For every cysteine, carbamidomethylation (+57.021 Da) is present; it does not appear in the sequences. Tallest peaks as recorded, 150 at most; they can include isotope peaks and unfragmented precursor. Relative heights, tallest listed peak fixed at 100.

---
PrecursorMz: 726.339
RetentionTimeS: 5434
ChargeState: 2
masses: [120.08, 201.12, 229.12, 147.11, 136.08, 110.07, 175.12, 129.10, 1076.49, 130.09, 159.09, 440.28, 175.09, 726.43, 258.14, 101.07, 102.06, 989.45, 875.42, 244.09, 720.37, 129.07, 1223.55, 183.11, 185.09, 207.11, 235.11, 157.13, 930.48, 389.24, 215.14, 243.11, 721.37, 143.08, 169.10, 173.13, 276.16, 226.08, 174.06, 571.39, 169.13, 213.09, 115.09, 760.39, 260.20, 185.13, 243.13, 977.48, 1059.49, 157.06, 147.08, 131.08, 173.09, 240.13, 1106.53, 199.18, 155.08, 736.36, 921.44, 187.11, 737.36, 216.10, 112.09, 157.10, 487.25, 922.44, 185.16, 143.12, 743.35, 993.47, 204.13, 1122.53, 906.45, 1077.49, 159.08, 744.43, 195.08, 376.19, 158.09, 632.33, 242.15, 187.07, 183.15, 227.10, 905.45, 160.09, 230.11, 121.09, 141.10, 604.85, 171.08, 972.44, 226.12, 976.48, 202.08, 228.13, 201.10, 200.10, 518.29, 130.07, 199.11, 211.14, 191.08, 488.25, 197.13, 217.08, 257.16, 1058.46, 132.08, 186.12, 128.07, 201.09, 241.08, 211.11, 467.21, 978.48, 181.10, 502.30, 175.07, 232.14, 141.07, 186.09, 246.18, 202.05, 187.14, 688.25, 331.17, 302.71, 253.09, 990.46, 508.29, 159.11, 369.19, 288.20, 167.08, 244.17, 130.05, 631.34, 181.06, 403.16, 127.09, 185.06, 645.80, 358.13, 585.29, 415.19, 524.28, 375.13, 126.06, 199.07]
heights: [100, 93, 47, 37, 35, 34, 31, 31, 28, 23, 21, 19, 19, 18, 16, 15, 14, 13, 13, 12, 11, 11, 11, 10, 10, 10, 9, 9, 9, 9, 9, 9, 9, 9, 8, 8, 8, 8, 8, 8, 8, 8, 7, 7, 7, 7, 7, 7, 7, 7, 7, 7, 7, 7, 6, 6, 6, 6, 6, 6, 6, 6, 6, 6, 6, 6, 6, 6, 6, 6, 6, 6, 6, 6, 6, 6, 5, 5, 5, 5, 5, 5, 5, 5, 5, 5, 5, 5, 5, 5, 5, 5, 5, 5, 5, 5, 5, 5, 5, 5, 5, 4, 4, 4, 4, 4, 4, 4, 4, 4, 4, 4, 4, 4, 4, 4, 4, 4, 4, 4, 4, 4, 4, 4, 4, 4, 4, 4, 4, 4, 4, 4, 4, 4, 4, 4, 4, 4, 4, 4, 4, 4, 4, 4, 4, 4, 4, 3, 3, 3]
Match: DLFSNDQNELEK
Match probability: 0.99
Molecular formula: C61H94N16O25 | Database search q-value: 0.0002 | Taxon: Caenorhabditis elegans | Neutral mass: 1450.663 Da | Order not shown by the fragments: D1-L2
Labelled peaks:
- 101.07: imm Q
- 102.06: imm E
- 120.08: imm F
- 121.09: imm F isotope
- 129.10: y(1)-H2O
- 130.09: y(1)-NH3
- 147.11: y(1)
- 201.12: a(2)
- 211.11: b(2)-H2O
- 229.12: b(2)
- 258.14: y(2)-H2O
- 276.16: y(2)
- 358.13: internal NDQ
- 376.19: b(3)
- 389.24: y(3)
- 518.29: y(4)
- 632.33: y(5)
- 743.35: y(6)-NH3
- 760.39: y(6)
- 875.42: y(7)
- 972.44: y(8)-NH3
- 989.45: y(8)
- 990.46: y(8) isotope
- 1058.46: y(9)-H2O
- 1076.49: y(9)
- 1077.49: y(9) isotope
- 1223.55: y(10)

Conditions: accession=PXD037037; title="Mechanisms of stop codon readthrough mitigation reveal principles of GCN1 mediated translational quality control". The study's record names Caenorhabditis elegans and Homo sapiens. Enzymatic digestion was performed using trypsin. Fragment spectra were generated by HCD and measured on Q Exactive HF.